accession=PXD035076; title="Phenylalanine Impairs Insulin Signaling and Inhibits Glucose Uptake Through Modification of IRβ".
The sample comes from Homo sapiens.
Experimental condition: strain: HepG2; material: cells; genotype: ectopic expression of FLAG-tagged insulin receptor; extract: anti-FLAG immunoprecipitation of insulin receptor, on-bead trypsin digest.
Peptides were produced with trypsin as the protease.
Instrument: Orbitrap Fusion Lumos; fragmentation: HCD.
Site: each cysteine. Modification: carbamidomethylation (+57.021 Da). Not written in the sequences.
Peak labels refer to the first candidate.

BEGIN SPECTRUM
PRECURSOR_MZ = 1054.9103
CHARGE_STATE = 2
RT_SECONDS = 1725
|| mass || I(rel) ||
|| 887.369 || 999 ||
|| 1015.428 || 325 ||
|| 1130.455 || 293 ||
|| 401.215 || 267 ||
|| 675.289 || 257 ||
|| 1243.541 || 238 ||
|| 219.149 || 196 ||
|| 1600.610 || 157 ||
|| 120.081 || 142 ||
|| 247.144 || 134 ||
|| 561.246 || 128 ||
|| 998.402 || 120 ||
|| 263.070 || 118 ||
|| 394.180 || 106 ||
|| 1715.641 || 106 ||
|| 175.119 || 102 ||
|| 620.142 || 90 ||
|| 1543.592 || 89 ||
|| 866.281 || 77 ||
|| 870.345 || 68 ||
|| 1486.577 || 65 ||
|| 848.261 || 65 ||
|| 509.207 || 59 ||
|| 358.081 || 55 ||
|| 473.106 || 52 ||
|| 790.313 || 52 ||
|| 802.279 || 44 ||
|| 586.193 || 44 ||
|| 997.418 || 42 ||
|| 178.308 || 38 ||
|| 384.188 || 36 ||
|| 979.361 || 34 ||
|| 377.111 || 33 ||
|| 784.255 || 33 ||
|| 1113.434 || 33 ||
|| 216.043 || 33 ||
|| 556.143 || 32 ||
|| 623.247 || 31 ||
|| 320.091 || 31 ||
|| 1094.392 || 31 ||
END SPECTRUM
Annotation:
y7: 887.369
y8: 1015.428
y9: 1130.455
y3: 401.215
y5: 675.289
y10: 1243.541
a2: 219.149
y13: 1600.610
imm(F): 120.081
b2: 247.144
y4: 561.246
y8-NH3: 998.402
internal-M[Oxidation]D: 263.070
b3: 394.180
y14: 1715.641
y1: 175.119
y12: 1543.592
b7: 866.281
y7-NH3: 870.345
y11: 1486.577
b4: 509.207
internal-GGY[Phospho]: 358.081
internal-DGGY[Phospho]: 473.106
y6: 790.313
b7-CH4SO: 802.279
y8-H2O: 997.418
y3-NH3: 384.188
b8: 979.361
internal-M[Oxidation]DGG: 377.111
y9-NH3: 1113.434
imm(Y(ph)): 216.043
b6: 623.247
internal-M[Oxidation]DG: 320.091
b9: 1094.392
Ranking:
* FVM[Oxidation]DGGY[Phospho]LDQPDNCPER | 0.99
Calculated monoisotopic mass: 2107.8017 Da; Mass error: +2.1 ppm; Intensity explained: 94%; Bond coverage: 14 of 16; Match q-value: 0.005; Precursor neutral mass: 2107.806 Da; Residues the ladder does not order: F1-V2, P15-E16